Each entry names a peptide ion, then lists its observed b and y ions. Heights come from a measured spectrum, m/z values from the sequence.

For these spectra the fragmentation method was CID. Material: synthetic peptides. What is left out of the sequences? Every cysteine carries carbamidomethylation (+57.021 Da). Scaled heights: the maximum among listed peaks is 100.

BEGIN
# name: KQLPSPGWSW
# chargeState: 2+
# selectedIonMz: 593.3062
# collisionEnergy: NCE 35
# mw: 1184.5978
m/z  intensidad  asignación
205.097  27  y1
257.161  7  b2
292.129  55  y2
326.195  1  b6^2
370.245  71  b3
447.745  2  b8^2
467.298  7  b4
478.208  6  y3
491.261  12  b9^2
535.230  3  y4
554.330  84  b5
632.283  79  y5
651.382  3  b6
708.404  7  b7
719.315  10  y6
816.367  100  y7
894.483  86  b8
929.452  29  y8
981.515  56  b9
1057.510  1  y9
END

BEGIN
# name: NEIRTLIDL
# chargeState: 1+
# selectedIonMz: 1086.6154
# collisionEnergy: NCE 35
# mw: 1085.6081
m/z  intensidad  asignación
357.177  1  b3
360.213  1  y3
513.278  3  b4
574.345  1  y5
614.326  2  b5
727.410  2  b6
730.446  6  y6
840.494  5  b7
843.530  54  y7
955.521  100  b8
972.572  1  y8
END

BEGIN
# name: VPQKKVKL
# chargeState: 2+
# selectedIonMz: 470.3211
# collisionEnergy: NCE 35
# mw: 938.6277
m/z  intensidad  asignación
197.128  3  b2
227.145  1  b4^2
244.184  1  y4^2
260.197  4  y2
291.192  1  b5^2
308.231  1  y5^2
325.187  2  b3
359.265  3  y3
372.261  5  y6^2
404.774  60  b7^2
420.787  100  y7^2
453.282  7  b4
487.360  5  y4
581.377  2  b5
615.455  6  y5
680.445  5  b6
743.514  7  y6
808.540  1  b7
840.567  2  y7
END

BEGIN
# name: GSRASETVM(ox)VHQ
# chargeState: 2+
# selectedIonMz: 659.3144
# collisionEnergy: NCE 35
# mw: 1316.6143
m/z  intensidad  asignación
284.135  23  y2
301.162  4  b3
345.164  1  b7^2
372.199  1  b4
383.204  7  y3
394.698  1  b8^2
430.203  2  y7^2
459.231  7  b5
468.216  6  b9^2
473.719  1  y8^2
509.237  4  y9^2
517.750  2  b10^2
530.239  12  y4
586.280  100  b11^2
588.274  15  b6
629.308  6  y5
689.321  3  b7
730.355  9  y6
788.390  19  b8
859.398  2  y7
935.425  19  b9
946.430  3  y8
1017.467  4  y9
1034.494  58  b10
1171.552  14  b11
1173.568  1  y10
END

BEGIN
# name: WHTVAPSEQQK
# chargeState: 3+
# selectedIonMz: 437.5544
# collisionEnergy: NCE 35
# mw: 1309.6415
m/z  intensidad  asignación
138.089  1  y2^2
147.113  2  y1
202.119  1  y3^2
213.100  1  b3^2
262.634  4  b4^2
266.640  2  y4^2
275.171  6  y2
298.153  24  b5^2
310.156  1  y5^2
324.146  10  b2
346.679  6  b6^2
358.682  100  y6^2
390.195  9  b7^2
394.201  7  y7^2
403.230  5  y3
443.735  1  y8^2
454.717  4  b8^2
494.259  2  y9^2
518.746  3  b9^2
524.262  11  b4
532.273  8  y4
562.788  2  y10^2
582.775  5  b10^2
595.299  62  b5
619.305  8  y5
692.352  1  b6
716.357  12  y6
779.383  1  b7
787.394  1  y7
END

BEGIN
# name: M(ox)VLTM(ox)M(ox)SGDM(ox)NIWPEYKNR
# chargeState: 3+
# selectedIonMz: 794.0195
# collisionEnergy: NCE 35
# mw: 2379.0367
m/z  intensidad  asignación
247.111  3  b2
289.162  1  y2
355.185  2  y5^2
360.195  13  b3
403.711  20  y6^2
417.257  3  y3
461.243  4  b4
496.751  23  y7^2
553.293  6  y8^2
580.320  8  y4
608.278  5  b5
610.315  5  y9^2
683.832  14  y10^2
709.363  10  y5
741.346  18  y11^2
806.416  27  y6
813.372  14  y13^2
842.346  7  b7
886.890  24  y14^2
899.367  6  b8
960.408  29  y15^2
992.495  18  y7
1010.932  93  y16^2
1014.394  8  b9
1046.448  2  b17^2
1067.474  100  y17^2
1103.470  3  b18^2
1105.579  2  y8
1117.008  7  y18^2
1219.622  1  y9
1388.557  6  b12
1538.706  1  y12
1574.636  3  b13
1625.738  1  y13
END